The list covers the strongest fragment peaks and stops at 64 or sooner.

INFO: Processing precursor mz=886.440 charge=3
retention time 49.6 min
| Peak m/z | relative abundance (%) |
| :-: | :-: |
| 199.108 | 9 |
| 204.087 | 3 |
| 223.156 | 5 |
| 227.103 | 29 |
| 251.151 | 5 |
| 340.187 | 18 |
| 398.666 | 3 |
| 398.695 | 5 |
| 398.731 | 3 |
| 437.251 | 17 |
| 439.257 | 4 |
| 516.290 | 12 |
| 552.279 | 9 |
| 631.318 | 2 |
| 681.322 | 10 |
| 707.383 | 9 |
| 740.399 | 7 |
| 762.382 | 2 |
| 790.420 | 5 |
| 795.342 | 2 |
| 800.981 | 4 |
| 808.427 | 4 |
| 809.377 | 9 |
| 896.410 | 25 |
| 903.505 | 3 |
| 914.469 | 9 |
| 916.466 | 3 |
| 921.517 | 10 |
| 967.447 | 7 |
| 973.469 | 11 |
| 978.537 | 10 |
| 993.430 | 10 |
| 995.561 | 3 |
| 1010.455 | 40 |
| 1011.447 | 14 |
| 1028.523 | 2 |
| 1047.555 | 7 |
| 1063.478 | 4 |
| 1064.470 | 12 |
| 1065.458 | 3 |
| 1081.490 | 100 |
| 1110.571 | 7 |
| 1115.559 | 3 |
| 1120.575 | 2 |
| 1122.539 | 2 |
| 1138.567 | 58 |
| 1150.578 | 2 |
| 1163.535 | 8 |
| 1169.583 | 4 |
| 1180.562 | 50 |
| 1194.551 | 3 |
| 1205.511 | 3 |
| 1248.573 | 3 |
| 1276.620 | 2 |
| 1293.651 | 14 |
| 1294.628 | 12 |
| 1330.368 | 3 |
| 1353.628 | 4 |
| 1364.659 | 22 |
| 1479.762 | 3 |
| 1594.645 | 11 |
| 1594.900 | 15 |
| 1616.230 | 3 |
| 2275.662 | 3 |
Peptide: VAASQLHTLGC[+57.0215]PELVANSQEDYVR
Match confidence: firm, 99%
Modifications: carbamidomethylation on C11 | Calculated mass: 2656.2915 Da | Bonds covered: 14 of 23 | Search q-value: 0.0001 | From protein: protein O-GlcNAc transferase (G4VCM2) | Measured neutral mass: 2656.298 Da | Order not shown by the fragments: V1-H7, P12-E13, Y22-R24
Interpreted peaks:
y3	437.251
y4	552.279
y5	681.322
y6	809.377
y7	896.410
y8	1010.455
y9	1081.490
y10	1180.562
y11	1293.651
b7	707.383
b8	808.427
b9	921.517
b10	978.537
b11	1138.567
b13	1364.659
y8-NH3	993.430
y9-H2O	1063.478
y9-NH3	1064.470
y10-NH3	1163.535
y11-NH3	1276.620
y17-NH3^2	967.447
b8-H2O	790.420
b9-H2O	903.505
a11	1110.571
internal PE-CO	199.108
internal LH-CO	223.156
internal PE	227.103
internal LH	251.151
internal PEL	340.187
internal PELV	439.257

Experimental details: This one is from Schistosoma mansoni. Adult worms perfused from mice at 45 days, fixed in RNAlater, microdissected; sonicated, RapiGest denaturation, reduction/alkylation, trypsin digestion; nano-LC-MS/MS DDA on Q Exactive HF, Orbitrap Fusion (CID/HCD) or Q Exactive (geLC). Experimental condition: material: esophageal fragment; time: adult, 45 days after mouse infection. The proteins underwent trypsin digestion.